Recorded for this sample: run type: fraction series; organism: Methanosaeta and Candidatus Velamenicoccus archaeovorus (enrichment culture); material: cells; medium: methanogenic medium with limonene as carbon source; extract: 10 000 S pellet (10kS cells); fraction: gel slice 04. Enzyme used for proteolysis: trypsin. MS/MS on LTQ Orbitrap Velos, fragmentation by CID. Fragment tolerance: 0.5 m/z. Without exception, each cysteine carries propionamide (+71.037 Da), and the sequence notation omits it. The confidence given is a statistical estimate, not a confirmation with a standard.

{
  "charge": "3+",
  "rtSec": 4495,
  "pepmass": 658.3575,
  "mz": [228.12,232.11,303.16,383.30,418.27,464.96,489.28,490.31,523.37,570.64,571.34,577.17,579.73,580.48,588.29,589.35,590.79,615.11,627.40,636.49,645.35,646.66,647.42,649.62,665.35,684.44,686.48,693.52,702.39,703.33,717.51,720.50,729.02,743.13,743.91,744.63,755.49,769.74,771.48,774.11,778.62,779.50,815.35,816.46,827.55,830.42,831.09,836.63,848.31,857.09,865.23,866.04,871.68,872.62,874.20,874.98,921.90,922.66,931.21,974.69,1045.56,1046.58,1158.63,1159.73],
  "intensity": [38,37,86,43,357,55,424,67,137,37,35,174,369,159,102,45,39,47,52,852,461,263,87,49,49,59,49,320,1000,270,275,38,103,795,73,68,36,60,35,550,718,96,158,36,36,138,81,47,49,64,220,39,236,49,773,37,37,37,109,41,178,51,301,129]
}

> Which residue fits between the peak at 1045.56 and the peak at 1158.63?
The difference is 113.07, which corresponds to leucine or isoleucine (L/I), residue mass 113.08.

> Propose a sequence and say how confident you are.
IFLNTQAWALLGGVADAGR (0.99)

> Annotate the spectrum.
y2	232.11
y3	303.16
y4	418.27
y10²⁺	464.96
y5	489.28
y5+i	490.31
b9²⁺	523.37
b10²⁺	579.73
y6	588.29
b11²⁺	636.49
y7	645.35
b13²⁺	693.52
y8	702.39
y8+i	703.33
b6	717.51
b14²⁺	743.13
b7-NH3	771.48
b15²⁺	778.62
y9	815.35
y9+i	816.46
y17²⁺	857.09
b17²⁺	871.68
b9	1045.56
b9+i	1046.58
b10	1158.63
b10+i	1159.73